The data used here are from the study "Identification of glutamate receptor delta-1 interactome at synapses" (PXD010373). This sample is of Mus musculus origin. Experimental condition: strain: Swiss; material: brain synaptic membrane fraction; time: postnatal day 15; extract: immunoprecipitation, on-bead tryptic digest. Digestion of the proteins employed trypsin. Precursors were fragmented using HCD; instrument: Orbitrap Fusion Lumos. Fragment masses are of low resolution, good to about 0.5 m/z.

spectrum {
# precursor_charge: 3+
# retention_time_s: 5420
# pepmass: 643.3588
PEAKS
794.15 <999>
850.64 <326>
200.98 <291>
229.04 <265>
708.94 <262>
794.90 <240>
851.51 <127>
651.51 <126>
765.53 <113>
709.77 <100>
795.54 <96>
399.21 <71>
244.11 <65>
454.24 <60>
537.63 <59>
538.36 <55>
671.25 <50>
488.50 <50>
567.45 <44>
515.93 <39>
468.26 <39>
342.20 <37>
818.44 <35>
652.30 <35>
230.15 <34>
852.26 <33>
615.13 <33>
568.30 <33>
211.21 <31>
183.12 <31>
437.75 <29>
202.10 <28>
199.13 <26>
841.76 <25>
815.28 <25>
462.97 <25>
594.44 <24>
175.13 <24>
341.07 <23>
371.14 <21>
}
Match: DLIGIDNLVTPGREFIR, probability 99%
Modifications: none | Chemical formula: C86H142N24O26 | Precursor error: +1.0 ppm | Matched intensity: 65% | Backbone bonds with an ion: 9 of 16 | Protein match: FERM, ARHGEF and pleckstrin domain-containing protein 1 (Farp1, F8VPU2) | Neutral mass: 1927.055 Da | Residues whose order the peaks leave open: D1-L2, L8-V9, P11-I16
Annotation: 794.15 y14++, 850.64 y15++, 200.98 a2, 229.04 b2, 708.94 y12++, 651.51 y11++, 765.53 y13++, 399.21 b4, 488.50 y8++, 342.20 b3, 437.75 y7++, 594.44 y10++, 175.13 y1